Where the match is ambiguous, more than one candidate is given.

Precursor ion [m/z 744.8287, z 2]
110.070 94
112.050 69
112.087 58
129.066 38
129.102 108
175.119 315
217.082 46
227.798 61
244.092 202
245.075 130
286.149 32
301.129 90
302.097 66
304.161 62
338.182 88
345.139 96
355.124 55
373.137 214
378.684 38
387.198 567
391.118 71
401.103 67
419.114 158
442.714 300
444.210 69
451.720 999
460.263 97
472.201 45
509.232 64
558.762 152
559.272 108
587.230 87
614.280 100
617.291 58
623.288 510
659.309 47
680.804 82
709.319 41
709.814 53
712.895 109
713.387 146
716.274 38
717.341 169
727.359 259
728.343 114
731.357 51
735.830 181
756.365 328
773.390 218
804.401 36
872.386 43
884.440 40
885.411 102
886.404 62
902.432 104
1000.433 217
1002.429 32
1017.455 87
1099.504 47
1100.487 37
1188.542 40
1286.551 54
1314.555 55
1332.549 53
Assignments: Imm-R-17 at 112.087; b2 at 129.066; y1 at 175.119; internal SE at 217.082; b3 at 244.092; internal DE at 245.075; y2-18 at 286.149; internal GDE at 302.097; y2 at 304.161; a4 at 345.139; b4-18 at 355.124; b4 at 373.137; y6-17^2 at 378.684; y6^2 at 387.198; y7-18^2 at 442.714; a5 at 444.210; y7^2 at 451.720; y3 at 460.263; b5 at 472.201; y8^2 at 509.232; y9^2 at 558.762; b6 at 587.230; y10-18^2 at 614.280; y10^2 at 623.288; y5-17 at 659.309; y11^2 at 680.804; y12^2 at 709.319; b7 at 716.274; precursor-18^2 at 735.830; y6-17 at 756.365; y6 at 773.390; y7-17 at 885.411; y7 at 902.432; y8-17 at 1000.433; y8 at 1017.455; y9-17 at 1099.504; a12 at 1286.551; b12 at 1314.555
Proposed peptide: AGDEVDEPSERER 0.99
Modified residues: none
Monoisotopic mass: 1487.6488 Da
Error: -4.0 ppm
Matched intensity: 73%
Bond coverage: 10 of 12
Stretches of unproven order: P8-E10

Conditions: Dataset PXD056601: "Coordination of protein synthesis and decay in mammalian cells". Species: Mus musculus. Cleavage enzyme: trypsin. Peptides were fragmented with HCD and the spectra were recorded on Orbitrap Exploris 480.